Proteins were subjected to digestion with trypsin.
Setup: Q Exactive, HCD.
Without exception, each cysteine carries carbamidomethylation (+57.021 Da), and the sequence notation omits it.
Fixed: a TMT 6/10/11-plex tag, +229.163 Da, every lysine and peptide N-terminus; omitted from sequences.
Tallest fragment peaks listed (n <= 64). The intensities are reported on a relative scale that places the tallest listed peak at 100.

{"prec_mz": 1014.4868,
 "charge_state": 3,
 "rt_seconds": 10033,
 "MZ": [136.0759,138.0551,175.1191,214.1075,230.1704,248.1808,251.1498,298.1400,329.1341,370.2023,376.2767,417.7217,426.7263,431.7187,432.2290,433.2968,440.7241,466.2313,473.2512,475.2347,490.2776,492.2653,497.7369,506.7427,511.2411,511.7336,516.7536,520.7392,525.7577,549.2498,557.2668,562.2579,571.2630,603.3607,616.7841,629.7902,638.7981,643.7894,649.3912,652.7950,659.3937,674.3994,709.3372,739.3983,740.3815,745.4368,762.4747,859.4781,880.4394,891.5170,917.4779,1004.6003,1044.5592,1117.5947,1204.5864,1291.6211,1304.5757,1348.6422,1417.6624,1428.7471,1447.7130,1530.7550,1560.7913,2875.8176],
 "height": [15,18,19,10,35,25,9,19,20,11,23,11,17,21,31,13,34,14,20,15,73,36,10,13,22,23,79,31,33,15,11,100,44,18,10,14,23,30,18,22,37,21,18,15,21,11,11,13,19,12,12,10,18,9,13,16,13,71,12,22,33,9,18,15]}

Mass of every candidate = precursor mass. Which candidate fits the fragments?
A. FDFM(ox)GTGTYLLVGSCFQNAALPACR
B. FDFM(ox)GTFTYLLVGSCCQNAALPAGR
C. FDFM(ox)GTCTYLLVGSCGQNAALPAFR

The answer is C, FDFM(ox)GTCTYLLVGSCGQNAALPAFR.

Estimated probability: 0.99
Identified fragments: 175.1191 (y1), 490.2776 (y4), 603.3607 (y5), 674.3994 (y6), 745.4368 (y7), 859.4781 (y8), 1044.5592 (y10), 1204.5864 (y11), 1291.6211 (y12), 1348.6422 (y13), 1447.7130 (y14), 1560.7913 (y15), 492.2653 (b2), 473.2512 (y4-17), 880.4394 (b6-64), 1304.5757 (b9-64), 1417.6624 (b10-64), 1530.7550 (b11-64), 136.0759 (Imm-Y), 230.1704 (cleaved tag)